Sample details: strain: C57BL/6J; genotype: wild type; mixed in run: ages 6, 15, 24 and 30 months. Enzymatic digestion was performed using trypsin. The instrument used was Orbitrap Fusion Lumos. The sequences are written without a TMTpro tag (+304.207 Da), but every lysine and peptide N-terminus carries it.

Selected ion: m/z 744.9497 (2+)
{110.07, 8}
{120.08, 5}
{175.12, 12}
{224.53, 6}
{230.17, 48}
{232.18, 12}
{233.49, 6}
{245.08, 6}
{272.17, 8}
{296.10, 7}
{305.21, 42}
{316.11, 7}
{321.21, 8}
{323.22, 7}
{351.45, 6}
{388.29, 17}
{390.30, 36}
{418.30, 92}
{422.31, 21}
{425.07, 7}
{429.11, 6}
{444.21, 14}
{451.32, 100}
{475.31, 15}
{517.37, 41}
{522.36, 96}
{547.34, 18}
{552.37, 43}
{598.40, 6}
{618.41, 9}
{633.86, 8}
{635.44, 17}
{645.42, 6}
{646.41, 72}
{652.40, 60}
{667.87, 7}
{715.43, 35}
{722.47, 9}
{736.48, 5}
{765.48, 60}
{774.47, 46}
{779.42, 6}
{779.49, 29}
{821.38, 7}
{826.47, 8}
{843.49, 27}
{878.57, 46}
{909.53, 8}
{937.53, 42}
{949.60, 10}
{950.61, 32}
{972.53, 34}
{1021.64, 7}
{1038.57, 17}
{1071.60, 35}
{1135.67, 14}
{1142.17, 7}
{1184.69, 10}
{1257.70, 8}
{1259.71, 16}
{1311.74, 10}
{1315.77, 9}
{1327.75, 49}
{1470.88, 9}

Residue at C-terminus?
That is lysine (K).

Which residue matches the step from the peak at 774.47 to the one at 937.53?
The gap comes to 163.06. The residue that fits is tyrosine (Y), residue mass 163.06.

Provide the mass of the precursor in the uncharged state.
Computed: 1487.885 Da. Method: (m/z − 1.00728) × 2.

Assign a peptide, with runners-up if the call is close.
LVEQYTK
Certainty: 99%

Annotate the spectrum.
451.32 [y1], 418.30 [b1], 646.41 [b3], 774.47 [b4], 552.37 [y2], 937.53 [b5], 305.21 [tag ion], 517.37 [b2], 390.30 [a1], 715.43 [y3], 1071.60 [y6], 972.53 [y5], 843.49 [y4], 1038.57 [b6], 618.41 [a3], 826.47 [y4-17], 909.53 [a5]

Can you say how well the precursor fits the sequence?
The deviation from the calculated m/z of 744.9495 is +0.2 ppm.

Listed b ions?
b1, b2, b3, b4, b5 and b6.

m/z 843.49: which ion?
The ion at m/z 843.49 is y4, corresponding to the last 4 residues (QYTK), charge 1+.